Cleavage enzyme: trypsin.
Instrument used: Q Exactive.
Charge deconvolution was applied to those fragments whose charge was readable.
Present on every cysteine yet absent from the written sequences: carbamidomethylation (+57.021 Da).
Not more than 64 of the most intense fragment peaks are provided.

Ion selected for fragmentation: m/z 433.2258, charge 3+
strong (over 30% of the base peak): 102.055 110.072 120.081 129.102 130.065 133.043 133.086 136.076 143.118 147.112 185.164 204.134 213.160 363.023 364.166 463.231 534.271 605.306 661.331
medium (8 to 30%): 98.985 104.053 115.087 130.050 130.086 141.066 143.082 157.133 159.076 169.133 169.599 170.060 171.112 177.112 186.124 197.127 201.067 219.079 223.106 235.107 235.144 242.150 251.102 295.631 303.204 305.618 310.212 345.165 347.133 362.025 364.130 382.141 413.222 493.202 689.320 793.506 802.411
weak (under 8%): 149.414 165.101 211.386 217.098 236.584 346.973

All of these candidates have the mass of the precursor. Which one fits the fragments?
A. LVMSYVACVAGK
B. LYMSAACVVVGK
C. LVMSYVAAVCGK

Select C (LVMSYVAAVCGK). For the b and y ions, the match counts are 5 for A, 3 for B and 7 for C.

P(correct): 99%
Peak annotations:
147.11: y(1)
204.13: y(2)
364.17: y(3)
463.23: y(4)
534.27: y(5)
605.31: y(6)
213.16: b(2)
129.10: y(1)-H2O
130.09: y(1)-NH3
186.12: y(2)-H2O
413.22: b(4)-H2O
185.16: a(2)
242.15: int(VAA)
364.13: int(MSY-H2O)
382.14: int(MSY)
104.05: Imm-M
133.04: Imm-C(cam)
136.08: Imm-Y